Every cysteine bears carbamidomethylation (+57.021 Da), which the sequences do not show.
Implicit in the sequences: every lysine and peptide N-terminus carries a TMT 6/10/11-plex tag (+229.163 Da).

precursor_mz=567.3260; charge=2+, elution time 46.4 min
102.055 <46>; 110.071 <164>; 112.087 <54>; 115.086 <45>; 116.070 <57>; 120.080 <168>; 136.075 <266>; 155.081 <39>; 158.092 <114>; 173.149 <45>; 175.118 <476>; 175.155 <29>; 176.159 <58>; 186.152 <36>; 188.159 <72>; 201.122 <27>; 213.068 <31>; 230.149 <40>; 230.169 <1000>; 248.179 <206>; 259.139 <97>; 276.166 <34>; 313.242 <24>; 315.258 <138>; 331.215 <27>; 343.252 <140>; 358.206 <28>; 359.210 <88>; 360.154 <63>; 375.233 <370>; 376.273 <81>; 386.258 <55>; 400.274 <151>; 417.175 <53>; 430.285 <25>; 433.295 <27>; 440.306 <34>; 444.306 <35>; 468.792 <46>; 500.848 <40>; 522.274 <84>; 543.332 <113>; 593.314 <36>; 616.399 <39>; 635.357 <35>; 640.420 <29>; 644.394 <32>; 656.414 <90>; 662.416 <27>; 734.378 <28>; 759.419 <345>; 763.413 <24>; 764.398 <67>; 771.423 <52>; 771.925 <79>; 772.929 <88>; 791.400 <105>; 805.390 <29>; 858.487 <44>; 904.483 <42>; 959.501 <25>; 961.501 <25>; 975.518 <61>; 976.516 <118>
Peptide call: LGPFDVTR
Certainty: very high
Modifications: only the fixed ones; Precursor error: -6.1 ppm; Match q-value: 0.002; Protein's organism: Mus musculus; Neutral mass: 1132.637 Da; Residues the ladder does not order: P3-F4
Fragment matches: 112.087 Imm-R-NH3, 120.080 Imm-F, 158.092 y1-NH3, 175.118 y1, 230.169 cleaved tag, 259.139 y2-NH3, 276.166 y2, 315.258 a1, 343.252 b1, 358.206 y3-NH3, 360.154 PFD internal, 375.233 y3, 400.274 b2, 417.175 GPFD internal, 616.399 a4, 644.394 b4, 734.378 y6, 759.419 b5, 791.400 y7, 858.487 b6

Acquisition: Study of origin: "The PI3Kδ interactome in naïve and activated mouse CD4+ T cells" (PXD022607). The sample derives from Mus musculus. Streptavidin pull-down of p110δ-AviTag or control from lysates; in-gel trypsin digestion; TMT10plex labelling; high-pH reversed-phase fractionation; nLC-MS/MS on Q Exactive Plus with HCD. The sample: material: CD4+ T cell blasts; extract: streptavidin affinity purification; mixed: p110δ-AviTag vs control pull-down, unstimulated vs TCR-stimulated. Proteins were subjected to digestion with trypsin. Acquisition: HCD on Q Exactive Plus.